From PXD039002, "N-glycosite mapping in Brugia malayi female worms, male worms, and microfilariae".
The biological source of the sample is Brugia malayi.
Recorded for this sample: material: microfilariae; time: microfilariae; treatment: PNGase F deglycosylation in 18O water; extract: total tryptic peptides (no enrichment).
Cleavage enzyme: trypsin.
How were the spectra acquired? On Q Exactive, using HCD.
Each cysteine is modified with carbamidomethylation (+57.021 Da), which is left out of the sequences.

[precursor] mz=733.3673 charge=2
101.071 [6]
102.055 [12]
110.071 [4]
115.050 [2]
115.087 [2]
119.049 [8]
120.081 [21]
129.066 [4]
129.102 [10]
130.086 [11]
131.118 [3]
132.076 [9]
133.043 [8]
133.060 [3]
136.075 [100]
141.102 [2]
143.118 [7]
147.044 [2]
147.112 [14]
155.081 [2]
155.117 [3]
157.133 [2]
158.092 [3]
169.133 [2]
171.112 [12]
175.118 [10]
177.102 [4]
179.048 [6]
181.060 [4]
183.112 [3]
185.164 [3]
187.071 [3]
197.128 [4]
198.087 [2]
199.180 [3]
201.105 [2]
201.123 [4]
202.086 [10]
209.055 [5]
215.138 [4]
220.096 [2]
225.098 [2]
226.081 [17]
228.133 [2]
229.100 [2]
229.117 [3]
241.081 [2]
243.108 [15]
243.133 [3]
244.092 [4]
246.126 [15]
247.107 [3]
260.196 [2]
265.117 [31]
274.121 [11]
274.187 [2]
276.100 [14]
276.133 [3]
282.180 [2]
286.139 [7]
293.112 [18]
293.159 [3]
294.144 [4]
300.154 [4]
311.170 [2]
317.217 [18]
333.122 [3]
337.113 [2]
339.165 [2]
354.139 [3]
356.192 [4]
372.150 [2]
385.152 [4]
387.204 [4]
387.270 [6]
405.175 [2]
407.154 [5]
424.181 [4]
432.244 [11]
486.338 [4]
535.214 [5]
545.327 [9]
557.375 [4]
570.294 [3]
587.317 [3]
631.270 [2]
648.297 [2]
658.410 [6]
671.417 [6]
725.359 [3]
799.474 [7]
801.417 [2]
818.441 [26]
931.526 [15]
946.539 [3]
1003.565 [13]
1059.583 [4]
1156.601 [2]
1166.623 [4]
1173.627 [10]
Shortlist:
1. YENQICLLN(+0.98)GLK, probable, 90%
Theoretical neutral mass: 1464.7283 Da
Precursor mass error: -5.6 ppm
Share of listed intensity explained: 63%
Backbone bonds with an ion: 10 of 11
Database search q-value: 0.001
Residues whose order the peaks leave open: Y1-E2
Fragment assignments:
147.11	y1 +K
260.20	y2 +L
317.22	y3 +G
432.24	y4 +N(+0.98)
545.33	y5 +L
658.41	y6 +L
818.44	y7 +C
931.53	y8 +I
1059.58	y9 +Q
1173.63	y10 +N
587.32	y10^2
293.11	b2 +YE
407.15	b3 +N
535.21	b4 +Q
648.30	b5 +I
129.10	y1-H2O
130.09	y1-NH3
801.42	y7-NH3
1156.60	y10-NH3
631.27	b5-NH3
265.12	a2
143.12	int(GL-CO)
171.11	int(GL)
201.12	int(LN(+0.98)-CO)
226.08	int(EN-H2O)
229.12	int(LN(+0.98))
243.11	int(NQ)
244.09	int(EN)
246.13	int(IC-CO)
274.12	int(IC)
286.14	int(LN(+0.98)G)
354.14	int(ENQ-H2O)
356.19	int(NQI)
372.15	int(ENQ)
387.20	int(ICL)
101.07	imm. Q
102.06	imm. E
133.04	imm. C(cam)
136.08	imm. Y